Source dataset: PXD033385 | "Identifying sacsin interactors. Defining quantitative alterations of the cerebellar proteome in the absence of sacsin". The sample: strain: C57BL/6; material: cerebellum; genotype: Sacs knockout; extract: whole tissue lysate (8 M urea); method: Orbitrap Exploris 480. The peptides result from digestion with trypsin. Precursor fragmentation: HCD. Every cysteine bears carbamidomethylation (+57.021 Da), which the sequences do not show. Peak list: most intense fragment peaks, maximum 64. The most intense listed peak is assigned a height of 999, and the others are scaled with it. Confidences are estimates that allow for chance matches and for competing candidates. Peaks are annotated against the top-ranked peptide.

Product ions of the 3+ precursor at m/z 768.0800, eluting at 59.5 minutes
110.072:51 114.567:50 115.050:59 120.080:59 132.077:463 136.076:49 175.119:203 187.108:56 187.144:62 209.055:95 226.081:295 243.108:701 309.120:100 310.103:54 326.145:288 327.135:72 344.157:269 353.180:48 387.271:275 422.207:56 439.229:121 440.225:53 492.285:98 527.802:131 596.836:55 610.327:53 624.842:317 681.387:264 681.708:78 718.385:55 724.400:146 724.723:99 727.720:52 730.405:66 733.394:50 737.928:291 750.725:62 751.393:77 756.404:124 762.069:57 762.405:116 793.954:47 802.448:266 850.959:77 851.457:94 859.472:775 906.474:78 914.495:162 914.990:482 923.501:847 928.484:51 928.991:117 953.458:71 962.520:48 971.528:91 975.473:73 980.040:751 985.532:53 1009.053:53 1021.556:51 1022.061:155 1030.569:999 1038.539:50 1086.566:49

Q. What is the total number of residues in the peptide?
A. Peptide length = 20 residues.

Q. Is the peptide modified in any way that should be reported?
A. None.

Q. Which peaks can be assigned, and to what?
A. y1+ 175.119, y3+ 387.271, y6+ 730.405, y8++ 492.285, y9++ 527.802, y11++ 624.842, y12++ 681.387, y13++ 737.928, y14++ 802.448, y15++ 859.472, y16++ 923.501, y17++ 980.040, y18++ 1030.569, b2+ 243.108, b3+ 344.157, y15-NH3++ 850.959, y16-H2O++ 914.495, y16-NH3++ 914.990, y17-NH3++ 971.528, y18-H2O++ 1021.556, y18-NH3++ 1022.061, b2-NH3+ 226.081, b3-H2O+ 326.145, b4-H2O+ 439.229, precursor-H2O+++ 762.069, precursor-NH3+++ 762.405, immonium H 110.072, y15-NH3++ isotope 851.457

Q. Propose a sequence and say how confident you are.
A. NQTLQNEILGHAPRVEDVLR [confident]

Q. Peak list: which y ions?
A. y1, y3, y6, y8, y9, y11, y12, y13, y14, y15, y16, y17 and y18.

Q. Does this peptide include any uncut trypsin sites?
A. 1, located after R14.

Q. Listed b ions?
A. b2 and b3.

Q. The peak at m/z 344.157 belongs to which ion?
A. m/z 344.157 is due to b3+, that is, the first 3 residues (NQT), charge 1+.